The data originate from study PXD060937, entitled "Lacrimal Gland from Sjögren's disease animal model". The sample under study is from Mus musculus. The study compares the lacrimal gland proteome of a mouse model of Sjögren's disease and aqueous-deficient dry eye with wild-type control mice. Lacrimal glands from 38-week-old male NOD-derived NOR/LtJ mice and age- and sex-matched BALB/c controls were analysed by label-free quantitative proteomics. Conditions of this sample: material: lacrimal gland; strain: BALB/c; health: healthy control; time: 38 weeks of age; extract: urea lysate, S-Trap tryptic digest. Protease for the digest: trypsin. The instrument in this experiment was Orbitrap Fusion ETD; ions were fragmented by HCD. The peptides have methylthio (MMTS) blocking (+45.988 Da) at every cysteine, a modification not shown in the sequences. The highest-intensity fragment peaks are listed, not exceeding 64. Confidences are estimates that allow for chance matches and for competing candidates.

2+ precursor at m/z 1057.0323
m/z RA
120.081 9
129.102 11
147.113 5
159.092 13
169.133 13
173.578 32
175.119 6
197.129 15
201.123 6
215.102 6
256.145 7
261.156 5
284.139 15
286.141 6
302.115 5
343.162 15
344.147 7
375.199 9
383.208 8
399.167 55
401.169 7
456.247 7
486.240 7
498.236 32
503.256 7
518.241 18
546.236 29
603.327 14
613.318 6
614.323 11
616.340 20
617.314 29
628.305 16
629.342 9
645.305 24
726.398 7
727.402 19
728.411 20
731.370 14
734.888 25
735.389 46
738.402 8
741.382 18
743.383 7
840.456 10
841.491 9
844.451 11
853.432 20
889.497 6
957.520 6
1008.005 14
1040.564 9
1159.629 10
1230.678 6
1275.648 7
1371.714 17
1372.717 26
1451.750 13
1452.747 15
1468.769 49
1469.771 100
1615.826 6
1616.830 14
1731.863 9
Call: VPWDFPPDTTLLDLQNNK, probability 99%
Molecular formula: C97H145N23O30
Precursor error: -1.3 ppm
Matched intensity: 45%
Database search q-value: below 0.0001
Protein: Decorin (Dcn, P28654)
Observed mass: 2112.050 Da
Peaks accounted for: Imm-F at 120.081 | y(1)-H2O at 129.102 | y(1) at 147.113 | Imm-W at 159.092 | a(2) at 169.133 | b(2) at 197.129 | y(2) at 261.156 | y(3) at 375.199 | b(3) at 383.208 | internal-PWD at 399.167 | b(4) at 498.236 | y(4) at 503.256 | internal-PWDF at 546.236 | y(5) at 616.340 | b(5) at 645.305 | y(6) at 731.370 | y(13)++ at 734.888 | y(7) at 844.451 | y(9)-H2O at 1040.564 | y(10) at 1159.629 | y(12) at 1371.714 | y(12) iso1 at 1372.717 | y(13)-NH3 at 1451.750 | y(13)-NH3 iso1 at 1452.747 | y(13) at 1468.769 | y(14) at 1615.826